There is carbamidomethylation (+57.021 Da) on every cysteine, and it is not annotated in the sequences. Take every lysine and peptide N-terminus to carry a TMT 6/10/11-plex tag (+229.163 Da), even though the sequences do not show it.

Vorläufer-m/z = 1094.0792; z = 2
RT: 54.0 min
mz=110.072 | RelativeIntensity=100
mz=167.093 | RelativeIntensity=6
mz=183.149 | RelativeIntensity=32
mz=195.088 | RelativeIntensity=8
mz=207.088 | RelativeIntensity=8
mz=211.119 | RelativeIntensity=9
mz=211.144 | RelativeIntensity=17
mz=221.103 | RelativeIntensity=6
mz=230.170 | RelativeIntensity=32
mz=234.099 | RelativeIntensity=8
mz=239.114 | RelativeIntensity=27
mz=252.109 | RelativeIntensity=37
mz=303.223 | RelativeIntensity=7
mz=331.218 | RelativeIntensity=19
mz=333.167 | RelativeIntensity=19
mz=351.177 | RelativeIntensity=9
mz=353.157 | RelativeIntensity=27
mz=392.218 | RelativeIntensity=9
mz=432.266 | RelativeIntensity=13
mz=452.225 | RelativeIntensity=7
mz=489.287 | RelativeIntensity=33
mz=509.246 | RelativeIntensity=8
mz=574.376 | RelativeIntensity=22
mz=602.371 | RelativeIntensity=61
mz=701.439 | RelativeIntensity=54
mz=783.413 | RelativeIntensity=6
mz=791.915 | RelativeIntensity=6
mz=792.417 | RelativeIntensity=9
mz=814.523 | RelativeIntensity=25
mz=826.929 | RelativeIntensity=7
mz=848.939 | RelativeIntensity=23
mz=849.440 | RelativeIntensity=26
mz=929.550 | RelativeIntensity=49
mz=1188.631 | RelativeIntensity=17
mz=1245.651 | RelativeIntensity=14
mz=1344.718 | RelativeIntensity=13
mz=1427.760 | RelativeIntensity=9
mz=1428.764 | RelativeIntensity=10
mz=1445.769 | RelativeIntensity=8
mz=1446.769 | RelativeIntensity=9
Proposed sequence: TTGIVLDSGDGVTHNVPIY - 99%
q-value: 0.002
Order not fixed by the main ion series: S8-D10, P17-Y19
Fragment matches:
mz,ion
110.072,imm. H
602.371,b4
701.439,b5
929.550,b7
252.109,int(HN)
489.287,b3
230.170,whole tag
183.149,int(PI-28)
353.157,int(THN)
239.114,int(TH)
849.440,b15^2 13C
814.523,b6
848.939,b15^2
574.376,a4
331.218,b1
211.144,int(PI)
1188.631,b10
1245.651,b11
432.266,b2
1344.718,b12
1428.764,b13-18 13C
211.119,int(TH-28)
351.177,int(HNV)
1427.760,b13-18
1446.769,b13 13C
392.218,y3
792.417,b14^2 13C
1445.769,b13
452.225,int(VTHN)
303.223,a1
221.103,int(TH-18)
791.915,b14^2

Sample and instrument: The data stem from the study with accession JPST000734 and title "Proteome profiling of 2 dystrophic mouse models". Sample from Mus musculus. Proteolysis: trypsin. These are HCD spectra acquired on Q Exactive.